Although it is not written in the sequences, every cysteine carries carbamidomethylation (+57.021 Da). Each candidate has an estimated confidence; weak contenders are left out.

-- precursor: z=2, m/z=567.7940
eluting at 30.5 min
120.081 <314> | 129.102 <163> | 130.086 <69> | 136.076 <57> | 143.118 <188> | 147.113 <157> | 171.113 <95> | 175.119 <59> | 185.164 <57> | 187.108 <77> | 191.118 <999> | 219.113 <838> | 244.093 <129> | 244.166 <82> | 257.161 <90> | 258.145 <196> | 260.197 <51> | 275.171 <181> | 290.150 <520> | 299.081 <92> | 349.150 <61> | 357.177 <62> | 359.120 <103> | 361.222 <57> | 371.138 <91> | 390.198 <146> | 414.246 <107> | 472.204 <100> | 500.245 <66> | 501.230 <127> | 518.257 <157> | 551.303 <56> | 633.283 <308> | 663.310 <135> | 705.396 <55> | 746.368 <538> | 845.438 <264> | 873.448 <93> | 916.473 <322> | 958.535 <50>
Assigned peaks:
- y(1)+, 147.113
- y(2)+, 275.171
- y(3)+, 390.198
- y(4)+, 518.257
- y(5)+, 633.283
- y(6)+, 746.368
- y(7)+, 845.438
- y(8)+, 916.473
- b(2)+, 219.113
- b(3)+, 290.150
- y(1)-H2O+, 129.102
- y(1)-NH3+, 130.086
- y(2)-H2O+, 257.161
- y(2)-NH3+, 258.145
- y(4)-H2O+, 500.245
- y(4)-NH3+, 501.230
- a(2)+, 191.118
- AV-CO internal, 143.118
- AV internal, 171.113
- DQ internal, 244.093
- LDQ internal, 357.177
- DQD internal, 359.120
- LDQD internal, 472.204
- imm(F), 120.081
Candidate: AFAVLDQDQK [99%]
Monoisotopic mass: 1133.5717 Da; Mass error: +1.5 ppm; Matched intensity: 84%; Source protein: Adenosine kinase (ADK, P55263); Protein positions: 298-307; Order taken from the database: A1-F2

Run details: Organism(s): Homo sapiens. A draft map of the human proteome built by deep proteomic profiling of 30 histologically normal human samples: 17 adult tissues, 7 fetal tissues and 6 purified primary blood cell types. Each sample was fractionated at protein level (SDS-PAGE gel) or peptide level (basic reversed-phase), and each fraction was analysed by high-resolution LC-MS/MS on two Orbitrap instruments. The sample: clinical group: histologically normal; time: adult; material: monocytes; extract: basic reversed-phase peptide fractionation; method: basic reversed-phase fractionation, LTQ Orbitrap Elite; fraction: 07. The method of fragmentation was HCD.